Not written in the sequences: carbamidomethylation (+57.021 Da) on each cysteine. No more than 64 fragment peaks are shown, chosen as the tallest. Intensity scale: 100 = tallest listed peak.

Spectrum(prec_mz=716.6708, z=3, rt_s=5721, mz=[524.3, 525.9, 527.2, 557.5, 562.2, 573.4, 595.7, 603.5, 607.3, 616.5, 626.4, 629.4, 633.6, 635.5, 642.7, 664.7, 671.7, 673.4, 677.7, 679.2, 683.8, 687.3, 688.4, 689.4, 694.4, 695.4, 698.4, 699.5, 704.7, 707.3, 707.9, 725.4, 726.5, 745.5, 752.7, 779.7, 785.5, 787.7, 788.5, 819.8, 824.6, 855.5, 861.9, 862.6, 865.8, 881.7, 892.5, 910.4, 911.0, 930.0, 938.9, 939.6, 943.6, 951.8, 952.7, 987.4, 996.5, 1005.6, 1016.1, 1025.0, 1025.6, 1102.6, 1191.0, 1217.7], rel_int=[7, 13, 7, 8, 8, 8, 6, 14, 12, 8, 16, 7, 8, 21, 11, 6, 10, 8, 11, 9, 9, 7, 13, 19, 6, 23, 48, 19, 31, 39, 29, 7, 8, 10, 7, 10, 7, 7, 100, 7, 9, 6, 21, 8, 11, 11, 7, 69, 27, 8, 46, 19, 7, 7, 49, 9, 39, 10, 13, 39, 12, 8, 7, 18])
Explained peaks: y11²⁺ 689.4; y13²⁺ +PT 788.5; y14²⁺ +F 861.9; y15²⁺ +P 910.4; y16²⁺ +G 938.9; y17²⁺ +D 996.5; y18²⁺ +G 1025.0; y18³⁺ 683.8; b6 573.4; y7-H2O 855.5; y16-H2O²⁺ 930.0
Proposed peptide: VGDGPFPTELFDEDGHHIR(+10) [probable, 90%]
Modified residues: a heavy SILAC label on R19
Chemical formula: C89[13C]6H136N22[15N]4O31
Monoisotopic mass: 2146.9948 Da
Share of listed intensity explained: 34%

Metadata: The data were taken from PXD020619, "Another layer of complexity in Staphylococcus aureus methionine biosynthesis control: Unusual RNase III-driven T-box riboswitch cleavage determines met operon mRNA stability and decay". The sample was obtained from Staphylococcus aureus subsp. aureus str. Newman. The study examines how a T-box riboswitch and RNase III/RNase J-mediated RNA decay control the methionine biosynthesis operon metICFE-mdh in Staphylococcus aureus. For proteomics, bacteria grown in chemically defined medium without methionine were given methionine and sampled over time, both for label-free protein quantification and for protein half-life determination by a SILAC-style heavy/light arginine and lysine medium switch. The proteins were cleaved with trypsin. Fragmentation mode: CID. MS2 resolution: low (0.5 m/z tolerance).